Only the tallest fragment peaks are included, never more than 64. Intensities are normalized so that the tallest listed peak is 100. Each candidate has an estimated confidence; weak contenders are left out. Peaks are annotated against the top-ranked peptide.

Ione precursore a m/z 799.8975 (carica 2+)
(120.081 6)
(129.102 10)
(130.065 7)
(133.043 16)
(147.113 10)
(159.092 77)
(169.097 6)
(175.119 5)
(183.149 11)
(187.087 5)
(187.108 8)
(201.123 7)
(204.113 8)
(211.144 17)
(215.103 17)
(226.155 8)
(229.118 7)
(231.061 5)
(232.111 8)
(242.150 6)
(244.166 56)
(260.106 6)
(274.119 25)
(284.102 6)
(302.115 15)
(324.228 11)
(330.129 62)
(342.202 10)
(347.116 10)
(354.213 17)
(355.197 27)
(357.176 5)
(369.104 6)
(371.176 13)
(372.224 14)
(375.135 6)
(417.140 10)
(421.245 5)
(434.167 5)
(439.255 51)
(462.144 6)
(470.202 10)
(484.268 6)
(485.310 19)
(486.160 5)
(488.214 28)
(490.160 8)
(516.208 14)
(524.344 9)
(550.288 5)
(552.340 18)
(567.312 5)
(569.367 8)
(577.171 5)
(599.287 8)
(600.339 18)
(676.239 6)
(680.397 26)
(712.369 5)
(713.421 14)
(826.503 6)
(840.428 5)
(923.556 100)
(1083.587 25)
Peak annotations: 147.113 = y_1 +K | 244.166 = y_2 +P | 372.224 = y_3 +Q | 485.310 = y_4 +I | 600.339 = y_5 +D | 713.421 = y_6 +L | 826.503 = y_7 +L | 923.556 = y_8 +P | 1083.587 = y_9 +C[+57.0215] | 215.103 = b_2 +VD | 330.129 = b_3 +D | 516.208 = b_4 +W | 676.239 = b_5 +C[+57.0215] | 129.102 = y_1-18 | 226.155 = y_2-18 | 354.213 = y_3-18 | 355.197 = y_3-17 | 187.108 = a_2 | 488.214 = a_4 | 183.149 = internal-PL-28 | 201.123 = internal-LD-28 | 211.144 = internal-PL | 229.118 = internal-LD | 231.061 = internal-DD | 242.150 = internal-IQ | 274.119 = internal-DW-28 | 302.115 = internal-DW | 324.228 = internal-PLL | 342.202 = internal-LLD | 347.116 = internal-WC[+57.0215] | 357.176 = internal-DIQ | 371.176 = internal-C[+57.0215]PL | 417.140 = internal-DDW | 439.255 = internal-PLLD | 462.144 = internal-DWC[+57.0215] | 552.340 = internal-PLLDI | 577.171 = internal-DDWC[+57.0215] | 680.397 = internal-PLLDIQ | 133.043 = immonium C(cam) | 159.092 = immonium W
Sequence: VDDWC[+57.0215]PLLDIQPK [99%]
Calculated monoisotopic mass: 1597.7810 Da; Precursor error: -0.4 ppm; Cleavages seen: 11 of 12; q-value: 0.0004; Protein match: Transmembrane protein 186 (LOC118264158, A0A9R0EGF8); Measured neutral mass: 1597.780 Da; Residues the ladder does not order: V1-D2

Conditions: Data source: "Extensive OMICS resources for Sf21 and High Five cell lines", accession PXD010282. Species listed for the study: Spodoptera frugiperda and Trichoplusia ni. Experimental condition: strain: Sf21; material: cells; extract: tryptic peptides, high pH reversed-phase prefractionated; method: MaxQuant Andromeda peak list, HCD FTMS. Protease used: trypsin. Multiply charged fragments may be listed at their singly charged m/z, since the data were charge-deconvoluted.